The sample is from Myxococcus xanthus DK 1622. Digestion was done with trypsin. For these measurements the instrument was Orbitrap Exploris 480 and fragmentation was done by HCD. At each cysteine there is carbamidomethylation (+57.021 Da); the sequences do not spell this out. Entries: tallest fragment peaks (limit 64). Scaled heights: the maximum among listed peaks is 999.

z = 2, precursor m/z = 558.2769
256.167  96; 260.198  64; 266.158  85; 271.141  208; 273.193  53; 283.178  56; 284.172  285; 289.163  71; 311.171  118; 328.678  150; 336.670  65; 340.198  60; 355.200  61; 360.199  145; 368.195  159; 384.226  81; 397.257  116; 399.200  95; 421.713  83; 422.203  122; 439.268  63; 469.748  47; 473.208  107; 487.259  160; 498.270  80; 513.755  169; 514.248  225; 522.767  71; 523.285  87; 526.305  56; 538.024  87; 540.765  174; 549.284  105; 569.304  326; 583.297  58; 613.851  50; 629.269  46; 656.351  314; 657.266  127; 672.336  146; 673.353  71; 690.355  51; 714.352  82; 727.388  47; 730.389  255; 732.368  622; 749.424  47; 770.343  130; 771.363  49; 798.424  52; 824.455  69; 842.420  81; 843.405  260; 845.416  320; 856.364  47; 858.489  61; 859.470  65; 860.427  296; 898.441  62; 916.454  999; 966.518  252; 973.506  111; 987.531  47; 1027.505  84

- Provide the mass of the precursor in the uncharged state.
  It is 1114.539 Da, since (m/z − 1.00728) × 2 gives that value.

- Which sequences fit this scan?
  1) AQADGFEHIK | 99%

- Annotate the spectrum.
  y_2: 260.198
b_3: 271.141
y_5-NH3++: 328.678
y_3: 397.257
y_9-H2O++: 513.755
y_9-NH3++: 514.248
y_9++: 522.767
y_4: 526.305
y_5-NH3: 656.351
y_6: 730.389
y_7: 845.416
b_8: 856.364
y_8-H2O: 898.441
y_8: 916.454
Another precursor seems to contribute: AAIQYAVDHK, charge 2, m/z 558.30; its peaks: b_3 256.167, y_2 284.172, b_4 384.226, y_3 399.200, y_4 498.270, y_5 569.304, y_6 732.368, y_7 860.427